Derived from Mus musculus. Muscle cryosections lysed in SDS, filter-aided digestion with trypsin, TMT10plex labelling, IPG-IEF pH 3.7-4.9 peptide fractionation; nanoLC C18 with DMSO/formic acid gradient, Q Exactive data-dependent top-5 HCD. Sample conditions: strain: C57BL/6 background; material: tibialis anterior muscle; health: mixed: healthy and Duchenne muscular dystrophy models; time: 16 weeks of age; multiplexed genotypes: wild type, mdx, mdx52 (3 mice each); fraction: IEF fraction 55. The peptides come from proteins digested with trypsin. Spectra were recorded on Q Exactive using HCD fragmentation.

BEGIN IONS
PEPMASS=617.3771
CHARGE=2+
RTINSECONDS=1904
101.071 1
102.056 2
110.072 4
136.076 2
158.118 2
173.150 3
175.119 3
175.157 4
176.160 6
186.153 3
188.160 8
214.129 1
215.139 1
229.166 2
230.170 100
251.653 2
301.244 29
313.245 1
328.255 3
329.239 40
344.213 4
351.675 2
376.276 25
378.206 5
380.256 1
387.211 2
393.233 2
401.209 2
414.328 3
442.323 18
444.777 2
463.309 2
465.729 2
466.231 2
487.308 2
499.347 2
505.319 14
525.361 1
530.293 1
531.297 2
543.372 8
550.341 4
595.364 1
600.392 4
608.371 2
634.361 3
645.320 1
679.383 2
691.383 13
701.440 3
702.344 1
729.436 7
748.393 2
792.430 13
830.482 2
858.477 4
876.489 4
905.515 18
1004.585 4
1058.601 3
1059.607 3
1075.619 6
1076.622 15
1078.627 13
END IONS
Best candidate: (+229.16)-VITGEEK(+229.16) (0.95) or (+229.16)-VLTGEEK(+229.16) (0.05)
Modifications: a TMT 6/10/11-plex tag on the N-terminus and a TMT 6/10/11-plex tag on K7; Formula: C49[13C]8H98N10[15N]2O17; Calculated mass: 1232.7382 Da; Precursor mass error: +1.2 ppm; Explained intensity: 69%; Cleavages seen: 6 of 6; Order taken from the database: none
Labelled peaks, assuming the first: 376.276 = y1, 505.319 = y2, 634.361 = y3, 691.383 = y4, 792.430 = y5, 905.515 = y6, 329.239 = b1, 442.323 = b2, 543.372 = b3, 600.392 = b4, 729.436 = b5, 858.477 = b6, 487.308 = y2-H2O, 525.361 = b3-H2O, 301.244 = a1, 414.328 = a2, 701.440 = a5, 830.482 = a6, 608.371 = precursor-H2O 2+, 215.139 = int(IT), 102.056 = imm(E), 230.170 = cleaved tag